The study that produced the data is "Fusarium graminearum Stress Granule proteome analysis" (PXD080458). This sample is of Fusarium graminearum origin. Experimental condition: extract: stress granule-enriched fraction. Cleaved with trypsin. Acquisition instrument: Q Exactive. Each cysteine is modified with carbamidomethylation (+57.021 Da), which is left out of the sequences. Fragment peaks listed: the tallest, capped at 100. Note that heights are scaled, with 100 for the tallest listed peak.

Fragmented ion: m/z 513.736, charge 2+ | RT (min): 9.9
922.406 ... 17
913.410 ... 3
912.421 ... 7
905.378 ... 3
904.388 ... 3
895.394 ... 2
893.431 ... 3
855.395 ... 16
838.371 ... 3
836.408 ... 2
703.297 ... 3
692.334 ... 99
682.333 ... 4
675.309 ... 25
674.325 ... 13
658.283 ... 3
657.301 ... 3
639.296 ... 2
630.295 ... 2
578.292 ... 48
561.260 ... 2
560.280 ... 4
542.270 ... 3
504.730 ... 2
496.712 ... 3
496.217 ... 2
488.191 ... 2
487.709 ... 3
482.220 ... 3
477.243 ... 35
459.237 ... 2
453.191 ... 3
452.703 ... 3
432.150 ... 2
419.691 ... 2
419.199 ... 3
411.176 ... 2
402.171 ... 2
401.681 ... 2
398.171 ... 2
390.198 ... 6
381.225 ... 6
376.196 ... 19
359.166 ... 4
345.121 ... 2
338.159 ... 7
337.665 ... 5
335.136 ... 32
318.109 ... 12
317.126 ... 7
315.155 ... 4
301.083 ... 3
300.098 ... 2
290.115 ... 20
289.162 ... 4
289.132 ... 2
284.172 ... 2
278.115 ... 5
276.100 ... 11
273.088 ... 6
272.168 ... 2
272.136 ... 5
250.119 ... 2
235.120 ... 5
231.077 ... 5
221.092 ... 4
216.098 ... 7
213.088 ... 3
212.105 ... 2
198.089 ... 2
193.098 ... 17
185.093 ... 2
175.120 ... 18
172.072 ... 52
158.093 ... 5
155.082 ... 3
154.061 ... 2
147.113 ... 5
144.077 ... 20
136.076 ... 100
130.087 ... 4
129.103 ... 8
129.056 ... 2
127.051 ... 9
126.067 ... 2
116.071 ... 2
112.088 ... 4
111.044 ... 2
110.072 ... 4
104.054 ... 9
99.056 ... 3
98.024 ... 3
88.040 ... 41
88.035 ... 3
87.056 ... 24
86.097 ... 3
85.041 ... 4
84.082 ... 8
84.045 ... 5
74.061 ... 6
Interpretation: NGYNTTSNR - secure
Modified residues: none
Molecular formula: C40H63N15O17
Bond coverage: 8 of 8
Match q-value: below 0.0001
From protein: Chromosome 2, complete genome (FG04149.1, I1RJW6)
Location: 12-20
Matched peaks: 175.120 y1, 289.162 y2, 376.196 y3, 477.243 y4, 578.292 y5, 692.334 y6, 855.395 y7, 912.421 y8, 172.072 b2, 335.136 b3, 158.093 y1-NH3, 272.136 y2-NH3, 359.166 y3-NH3, 459.237 y4-H2O, 560.280 y5-H2O, 561.260 y5-NH3, 674.325 y6-H2O, 675.309 y6-NH3, 337.665 y6-H2O(2+), 338.159 y6-NH3(2+), 838.371 y7-NH3, 419.199 y7-H2O(2+), 419.691 y7-NH3(2+), 895.394 y8-NH3, 154.061 b2-H2O, 317.126 b3-H2O, 318.109 b3-NH3, 432.150 b4-NH3, 87.056 a1, 144.077 a2, 504.730 precursor-H2O(2+), 193.098 int. GY-CO, 198.089 int. NT-H2O, 216.098 int. NT, 221.092 int. GY, 250.119 int. YN-CO, 278.115 int. YN, 74.061 imm(T), 112.088 imm(R-NH3), 136.076 imm(Y)